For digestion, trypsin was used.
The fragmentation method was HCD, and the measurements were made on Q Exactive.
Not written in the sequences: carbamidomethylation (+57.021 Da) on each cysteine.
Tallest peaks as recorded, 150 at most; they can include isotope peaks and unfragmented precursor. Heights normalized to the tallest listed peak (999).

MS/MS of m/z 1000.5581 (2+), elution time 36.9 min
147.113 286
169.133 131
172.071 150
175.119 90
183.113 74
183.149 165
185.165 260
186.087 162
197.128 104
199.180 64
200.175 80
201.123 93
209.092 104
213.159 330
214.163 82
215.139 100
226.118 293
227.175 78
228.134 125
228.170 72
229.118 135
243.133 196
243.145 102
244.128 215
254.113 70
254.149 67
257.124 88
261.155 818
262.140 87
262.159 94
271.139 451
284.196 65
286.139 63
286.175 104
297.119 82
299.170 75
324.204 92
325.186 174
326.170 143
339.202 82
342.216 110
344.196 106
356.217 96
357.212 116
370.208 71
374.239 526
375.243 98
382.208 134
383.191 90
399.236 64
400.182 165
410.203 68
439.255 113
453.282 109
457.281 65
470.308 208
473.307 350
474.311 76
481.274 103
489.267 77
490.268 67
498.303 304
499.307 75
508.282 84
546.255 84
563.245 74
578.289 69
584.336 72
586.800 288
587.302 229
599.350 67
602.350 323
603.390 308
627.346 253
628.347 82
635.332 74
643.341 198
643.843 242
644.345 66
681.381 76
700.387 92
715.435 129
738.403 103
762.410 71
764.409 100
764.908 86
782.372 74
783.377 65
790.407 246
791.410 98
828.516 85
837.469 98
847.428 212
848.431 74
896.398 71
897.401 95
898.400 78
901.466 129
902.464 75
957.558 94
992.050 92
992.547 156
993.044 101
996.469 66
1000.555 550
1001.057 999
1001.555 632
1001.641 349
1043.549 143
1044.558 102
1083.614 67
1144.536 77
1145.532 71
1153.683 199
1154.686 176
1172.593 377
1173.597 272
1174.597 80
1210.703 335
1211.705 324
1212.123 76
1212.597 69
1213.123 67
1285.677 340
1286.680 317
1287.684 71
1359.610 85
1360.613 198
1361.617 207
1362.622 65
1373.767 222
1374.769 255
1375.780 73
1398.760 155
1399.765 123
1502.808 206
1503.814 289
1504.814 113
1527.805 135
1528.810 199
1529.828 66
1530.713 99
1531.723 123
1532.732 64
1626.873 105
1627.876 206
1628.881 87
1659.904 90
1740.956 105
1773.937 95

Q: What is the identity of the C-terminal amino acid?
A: The residue is lysine (K).

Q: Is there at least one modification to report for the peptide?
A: No, none.

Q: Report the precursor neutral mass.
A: The value is 1999.102 Da, the product of (m/z − 1.00728) and 2.

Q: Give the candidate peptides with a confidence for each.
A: KVNGVEYGPVELIEVLNK [0.99]

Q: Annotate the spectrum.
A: y1 = 147.11, internal PV-CO = 169.13, internal NG = 172.07, internal VL-CO = 185.17, internal PV = 197.13, internal LI-CO = 199.18, a2 = 200.18, internal VE-CO = 201.12, internal VL = 213.16, internal VL iso1 = 214.16, internal EL-CO = 215.14, internal LI = 227.18, internal LN = 228.13, b2 = 228.17, internal VE = 229.12, internal EL = 243.13, y2-H2O = 243.15, y2-NH3 = 244.13, internal GPV = 254.15, y2 = 261.16, y2 iso1 = 262.16, internal VNG = 271.14, internal GVE = 286.14, b3-H2O = 324.20, b3-NH3 = 325.19, internal PVE = 326.17, b3 = 342.22, internal ELI = 356.22, y3-NH3 = 357.21, internal VNGV = 370.21, y3 = 374.24, y3 iso1 = 375.24, b4-NH3 = 382.21, internal GPVE = 383.19, b4 = 399.24, internal NGVE = 400.18, internal PVEL = 439.26, a5 = 470.31, y4 = 473.31, y4 iso1 = 474.31, b5-NH3 = 481.27, b5 = 498.30, b5 iso1 = 499.31, b11-NH3++ = 578.29, y5-H2O = 584.34, b11++ = 586.80, b11++ iso1 = 587.30, a6 = 599.35, y5 = 602.35, b6 = 627.35, b6 iso1 = 628.35, b12++ = 643.34, b12++ iso1 = 643.84, b12++ iso2 = 644.35, internal PVELIE = 681.38, y6 = 715.44, a7 = 762.41, b14++ = 764.41, b14++ iso1 = 764.91, b7 = 790.41, b7 iso1 = 791.41, y7 = 828.52, b8 = 847.43, b8 iso1 = 848.43, y8 = 957.56, parent-NH3++ = 992.05, parent-NH3++ iso1 = 992.55, parent-NH3++ iso2 = 993.04, parent++ = 1000.56, parent++ iso1 = 1001.06, parent++ iso2 = 1001.56, b10 = 1043.55, b10 iso1 = 1044.56, y10 = 1153.68, y10 iso1 = 1154.69, b11 = 1172.59, b11 iso1 = 1173.60, b11 iso2 = 1174.60, y11 = 1210.70, y11 iso1 = 1211.71, b12 = 1285.68, b12 iso1 = 1286.68, b12 iso2 = 1287.68, y12 = 1373.77, y12 iso1 = 1374.77, y12 iso2 = 1375.78, b13 = 1398.76, b13 iso1 = 1399.77, y13 = 1502.81, y13 iso1 = 1503.81, y13 iso2 = 1504.81, b14 = 1527.81, b14 iso1 = 1528.81, b15 = 1626.87

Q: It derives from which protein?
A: Argininosuccinate synthase (argG, A3DBU1, Acetivibrio thermocellus), residues 232 to 249.

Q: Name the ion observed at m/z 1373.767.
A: At m/z 1373.767: y12, corresponding to the last 12 residues (YGPVELIEVLNK), charge 1+.